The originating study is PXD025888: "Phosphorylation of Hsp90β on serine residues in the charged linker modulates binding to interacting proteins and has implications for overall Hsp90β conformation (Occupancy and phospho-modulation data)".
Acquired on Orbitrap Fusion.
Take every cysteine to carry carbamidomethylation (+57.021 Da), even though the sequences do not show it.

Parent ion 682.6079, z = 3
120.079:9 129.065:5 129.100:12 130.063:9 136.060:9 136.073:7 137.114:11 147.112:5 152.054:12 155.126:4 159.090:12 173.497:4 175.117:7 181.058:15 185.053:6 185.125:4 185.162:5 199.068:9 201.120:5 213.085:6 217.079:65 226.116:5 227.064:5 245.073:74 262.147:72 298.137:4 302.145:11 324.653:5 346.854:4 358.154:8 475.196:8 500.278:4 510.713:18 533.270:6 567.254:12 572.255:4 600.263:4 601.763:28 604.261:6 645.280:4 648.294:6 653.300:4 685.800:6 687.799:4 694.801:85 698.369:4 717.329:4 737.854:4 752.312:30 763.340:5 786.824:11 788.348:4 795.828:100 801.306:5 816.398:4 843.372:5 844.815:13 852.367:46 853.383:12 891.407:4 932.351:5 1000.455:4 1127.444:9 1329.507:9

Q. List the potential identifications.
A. DELSDWS[Phospho]LAGEDDRDSR (prob. 99%)

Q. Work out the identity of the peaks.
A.
mz,ion
175.117,y1
262.147,y2
533.270,y4
648.294,y5
324.653,y5++
475.196,y8++
510.713,y9++
567.254,y10++
801.306,y13++
844.815,y14++
245.073,b2
358.154,b3
932.351,y8-NH3
601.763,y11-H3PO4++
694.801,y12-H3PO4++
752.312,y13-H3PO4++
795.828,y14-H3PO4++
852.367,y15-H3PO4++
227.064,b2-H2O
217.079,a2
129.065,int(AG)
185.125,int(LA)
201.120,int(LS)
159.090,immonium W

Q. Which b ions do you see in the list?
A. b2 and b3.

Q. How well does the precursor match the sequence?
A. The expected m/z is 682.6077, making the error +0.4 ppm.

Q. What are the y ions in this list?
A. y1, y2, y4, y5, y8, y9, y10, y13 and y14.

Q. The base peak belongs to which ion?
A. m/z 795.828 = y14-H3PO4++; the last 14 residues (SDWSLAGEDDRDSR), charge 2+ after loss of phosphoric acid.